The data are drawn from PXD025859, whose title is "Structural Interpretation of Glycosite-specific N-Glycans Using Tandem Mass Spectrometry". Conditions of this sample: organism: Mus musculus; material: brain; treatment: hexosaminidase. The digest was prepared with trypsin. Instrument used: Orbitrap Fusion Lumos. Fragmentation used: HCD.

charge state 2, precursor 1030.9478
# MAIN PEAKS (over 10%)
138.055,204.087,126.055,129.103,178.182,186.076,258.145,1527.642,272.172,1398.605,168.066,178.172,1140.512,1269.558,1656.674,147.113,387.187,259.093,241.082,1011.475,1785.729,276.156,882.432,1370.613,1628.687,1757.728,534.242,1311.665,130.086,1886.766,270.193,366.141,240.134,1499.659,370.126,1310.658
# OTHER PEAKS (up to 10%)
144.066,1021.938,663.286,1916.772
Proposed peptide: RLPEQEEEEEEEEEEK (confidence 99%)
Monoisotopic mass: 2059.8706 Da
Intensity explained: 47%
Organism: Mus musculus
Measured neutral mass: 2059.881 Da
Stretches of unproven order: R1-L2, P3-E7
Peak labels:
147.113  y1
276.156  y2
534.242  y4
663.286  y5
270.193  b2
882.432  b7
1011.475  b8
1140.512  b9
1269.558  b10
1398.605  b11
1527.642  b12
1656.674  b13
1785.729  b14
129.103  y1-H2O
130.086  y1-NH3
258.145  y2-H2O
387.187  y3-H2O
1886.766  y15-H2O
1370.613  a11
1499.659  a12
1628.687  a13
1757.728  a14
1021.938  parent-H2O^2